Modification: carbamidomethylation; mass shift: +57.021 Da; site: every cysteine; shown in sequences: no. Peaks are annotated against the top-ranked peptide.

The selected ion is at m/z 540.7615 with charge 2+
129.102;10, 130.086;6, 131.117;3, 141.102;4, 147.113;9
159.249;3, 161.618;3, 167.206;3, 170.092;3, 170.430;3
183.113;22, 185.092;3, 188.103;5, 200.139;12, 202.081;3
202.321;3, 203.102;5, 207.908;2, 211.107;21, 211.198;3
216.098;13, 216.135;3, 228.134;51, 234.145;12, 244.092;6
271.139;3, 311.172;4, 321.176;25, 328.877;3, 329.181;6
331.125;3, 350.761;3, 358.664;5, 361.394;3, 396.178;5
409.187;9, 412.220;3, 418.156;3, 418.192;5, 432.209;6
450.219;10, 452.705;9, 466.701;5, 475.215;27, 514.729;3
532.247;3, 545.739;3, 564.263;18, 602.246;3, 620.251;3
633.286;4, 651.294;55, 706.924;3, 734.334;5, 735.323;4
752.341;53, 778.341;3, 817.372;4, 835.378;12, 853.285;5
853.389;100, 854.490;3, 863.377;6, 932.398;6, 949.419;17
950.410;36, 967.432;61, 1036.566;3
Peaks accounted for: y1-H2O at 129.10; y1-NH3 at 130.09; y1 at 147.11; internal TT-H2O at 185.09; internal NT-CO at 188.10; a2 at 200.14; internal SN at 202.08; internal TT at 203.10; b2-NH3 at 211.11; internal NT at 216.10; y2-H2O at 216.14; b2 at 228.13; y2 at 234.15; internal NE at 244.09; b3-H2O at 311.17; y3 at 321.18; b3 at 329.18; internal SNE at 331.13; b4-H2O at 412.22; internal SNES at 418.16; y8-H2O 2+ at 418.19; y4-H2O at 432.21; y4 at 450.22; y9-H2O 2+ at 475.22; p-NH3 2+ at 532.25; y5 at 564.26; y6-H2O at 633.29; y6 at 651.29; y7-H2O at 734.33; y7 at 752.34; y8-H2O at 835.38; y8 at 853.39; y9-H2O at 949.42; y9-NH3 at 950.41; y9 at 967.43
Putative peptide: INTTSNESSK (confidence 0.99)
Calculated mass: 1079.5095 Da; Precursor error: -1.0 ppm; Cleavages seen: 9 of 9; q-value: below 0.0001; Protein match: THO complex subunit 5 homolog (LOC113499002, A0A7E5W3A9); Protein positions: 14-23; Protein's organism: Trichoplusia ni; Residues the ladder does not order: none

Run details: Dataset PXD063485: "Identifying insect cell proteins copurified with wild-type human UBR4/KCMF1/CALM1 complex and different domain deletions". The origin of the sample is Trichoplusia ni. The sample: strain: High Five cells; material: purified recombinant human UBR4/KCMF1/CALM1 complex with copurified insect proteins; extract: HisTrap affinity and size-exclusion purification. The protease here was trypsin. Fragmentation by HCD; spectra measured on Orbitrap Exploris 480.